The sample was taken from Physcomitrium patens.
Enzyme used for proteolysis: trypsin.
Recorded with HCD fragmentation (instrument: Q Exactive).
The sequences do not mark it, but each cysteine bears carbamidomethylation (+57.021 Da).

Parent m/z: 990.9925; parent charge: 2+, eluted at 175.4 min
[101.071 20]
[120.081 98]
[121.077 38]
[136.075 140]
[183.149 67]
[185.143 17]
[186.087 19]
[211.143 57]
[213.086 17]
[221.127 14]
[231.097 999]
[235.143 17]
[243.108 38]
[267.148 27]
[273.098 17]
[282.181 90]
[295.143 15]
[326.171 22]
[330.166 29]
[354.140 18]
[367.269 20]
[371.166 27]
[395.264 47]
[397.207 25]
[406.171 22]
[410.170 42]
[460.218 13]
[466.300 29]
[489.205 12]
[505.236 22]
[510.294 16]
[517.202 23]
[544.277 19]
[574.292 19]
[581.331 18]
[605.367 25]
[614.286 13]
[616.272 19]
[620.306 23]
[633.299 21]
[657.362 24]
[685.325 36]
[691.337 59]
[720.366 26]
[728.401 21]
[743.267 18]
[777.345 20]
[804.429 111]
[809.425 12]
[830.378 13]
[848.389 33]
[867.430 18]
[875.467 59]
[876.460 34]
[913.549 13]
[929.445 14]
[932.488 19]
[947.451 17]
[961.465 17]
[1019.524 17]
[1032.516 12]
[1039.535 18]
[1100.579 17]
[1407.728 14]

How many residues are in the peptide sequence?
19 residues long.

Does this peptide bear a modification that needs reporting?
None to report.

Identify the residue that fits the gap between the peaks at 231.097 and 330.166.
The observed gap, 99.069, agrees with the residue mass of valine (V), 99.068.

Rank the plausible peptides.
FFDPLALAGSVQGGQYVPD [99%]

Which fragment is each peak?
- y2+, 231.097
- immonium Y, 136.075
- b7+, 804.429
- immonium F, 120.081
- internal-PLA, 282.181
- internal-PL-CO, 183.149
- b8+, 875.467
- b6+, 691.337
- internal-PL, 211.143
- internal-PLAL, 395.264
- b3+, 410.170
- internal-QGG, 243.108
- y3+, 330.166
- internal-PLALA, 466.300
- a2+, 267.148
- internal-QGGQ, 371.166
- internal-DPLA, 397.207
- b5+, 620.306
- internal-GGQY, 406.171
- internal-DPL, 326.171
- immonium Q, 101.071
- b9+, 932.488
- internal-QG, 186.087
- b11-H2O+, 1100.579
- b10+, 1019.524
- y2-H2O+, 213.086
- b2+, 295.143